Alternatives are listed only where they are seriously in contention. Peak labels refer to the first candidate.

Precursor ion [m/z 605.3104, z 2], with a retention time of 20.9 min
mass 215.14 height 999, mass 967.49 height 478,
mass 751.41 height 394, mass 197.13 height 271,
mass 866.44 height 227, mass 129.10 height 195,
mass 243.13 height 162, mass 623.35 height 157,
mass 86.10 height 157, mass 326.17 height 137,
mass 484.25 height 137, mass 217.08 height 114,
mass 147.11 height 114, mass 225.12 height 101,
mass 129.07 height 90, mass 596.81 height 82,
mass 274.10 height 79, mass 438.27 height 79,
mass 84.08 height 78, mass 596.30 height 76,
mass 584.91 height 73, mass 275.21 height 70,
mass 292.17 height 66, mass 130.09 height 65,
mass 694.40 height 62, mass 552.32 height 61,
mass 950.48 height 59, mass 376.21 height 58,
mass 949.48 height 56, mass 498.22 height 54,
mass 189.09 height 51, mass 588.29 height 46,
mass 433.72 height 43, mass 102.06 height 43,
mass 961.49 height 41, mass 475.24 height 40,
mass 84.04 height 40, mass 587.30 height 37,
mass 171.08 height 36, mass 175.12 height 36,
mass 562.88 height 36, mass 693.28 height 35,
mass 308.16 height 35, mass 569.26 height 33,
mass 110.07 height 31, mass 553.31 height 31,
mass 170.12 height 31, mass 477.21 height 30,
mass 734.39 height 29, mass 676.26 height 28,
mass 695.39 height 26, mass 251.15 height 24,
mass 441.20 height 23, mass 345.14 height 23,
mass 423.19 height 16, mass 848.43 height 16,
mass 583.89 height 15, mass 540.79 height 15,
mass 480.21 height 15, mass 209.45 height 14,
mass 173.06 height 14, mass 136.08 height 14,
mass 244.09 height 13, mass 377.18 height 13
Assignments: y1 +K = 147.11, y2 +K = 275.21, y3 +Y = 438.27, y4 +N = 552.32, y5 +A = 623.35, y7 +GA = 751.41, y7²⁺ = 376.21, y8 +D = 866.44, y8²⁺ = 433.72, y9 +T = 967.49, y9²⁺ = 484.25, y10²⁺ +I = 540.79, b2 +EI = 243.13, y1-H2O = 129.10, y1-NH3 = 130.09, y7-NH3 = 734.39, y8-H2O = 848.43, y9-H2O = 949.48, y9-H2O²⁺ = 475.24, b2-H2O = 225.12, b3-H2O = 326.17, b4-H2O = 441.20, b5-H2O = 498.22, b6-H2O = 569.26, a1 = 102.06, a2 = 215.14, prec-H2O²⁺ = 596.30, int. GA = 129.07, int. DG = 173.06, int. TD-CO = 189.09, int. TD = 217.08, int. DGA = 244.09, int. TDG = 274.10, int. YK = 292.17, int. TDGA = 345.14, immonium E-H2O = 84.04, immonium K-NH3 = 84.08, immonium L/I = 86.10, immonium Y = 136.08, y9-H2O iso1 = 950.48
Best hit: EITDGAANYKK (firm, 99%)
Monoisotopic mass: 1208.6037 Da | Matched intensity: 81% | Cleavages seen: 9 of 10 | Residues the ladder does not order: G5-A6

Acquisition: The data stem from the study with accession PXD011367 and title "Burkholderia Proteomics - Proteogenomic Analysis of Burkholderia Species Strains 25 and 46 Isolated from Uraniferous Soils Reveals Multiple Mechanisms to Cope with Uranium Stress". The sample was prepared from Burkholderia sp. H5.7(2011). The sample: strain: SRS-46; genome: SAMN08567954; material: cells; treatment: uranyl nitrate; dose: 1000 µM uranium; time: 1 day; medium: 4 M medium with 0.04% yeast extract. Peptides were produced with trypsin as the protease. What were the spectra measured on? Q Exactive.